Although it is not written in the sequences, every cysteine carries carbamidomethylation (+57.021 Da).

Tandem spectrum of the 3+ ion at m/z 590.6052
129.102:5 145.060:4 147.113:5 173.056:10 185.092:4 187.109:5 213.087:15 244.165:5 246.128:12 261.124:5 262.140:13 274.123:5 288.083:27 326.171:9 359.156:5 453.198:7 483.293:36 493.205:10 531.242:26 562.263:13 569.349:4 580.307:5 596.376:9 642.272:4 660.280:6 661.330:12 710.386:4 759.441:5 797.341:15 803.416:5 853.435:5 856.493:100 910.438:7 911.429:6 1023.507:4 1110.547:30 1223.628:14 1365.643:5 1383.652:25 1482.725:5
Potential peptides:
  N[Deamidated]GDVCISILHEPGDDK [95%]
Molecular formula: C73H116N20O29S
Calculated monoisotopic mass: 1768.7938 Da
Precursor error: -0.0 ppm
Matched intensity: 46%
Bond coverage: 12 of 15
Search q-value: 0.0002
Labelled peaks: 129.102 is y1-H2O, 145.060 is a2, 147.113 is y1, 173.056 is b2, 246.128 is int(CI-CO), 262.140 is y2, 274.123 is int(CI), 288.083 is b3, 359.156 is y3-H2O, 531.242 is y5, 642.272 is y6-H2O, 660.280 is y6, 797.341 is y7, 910.438 is y8, 1023.507 is y9, 1110.547 is y10, 1223.628 is y11, 1365.643 is y12-H2O, 1383.652 is y12, 1482.725 is y13

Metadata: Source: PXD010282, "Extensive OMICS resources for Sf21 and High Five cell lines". Organisms in this study: Spodoptera frugiperda and Trichoplusia ni. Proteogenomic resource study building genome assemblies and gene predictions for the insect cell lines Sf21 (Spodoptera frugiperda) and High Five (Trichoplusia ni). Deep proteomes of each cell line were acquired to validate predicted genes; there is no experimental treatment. Sample conditions: strain: High Five; material: cells; extract: tryptic peptides, high pH reversed-phase prefractionated; method: MaxQuant Andromeda peak list, HCD FTMS. Proteolysis: trypsin. The peak lists were processed by MaxQuant, which moves fragments of known charge to their 1+ m/z.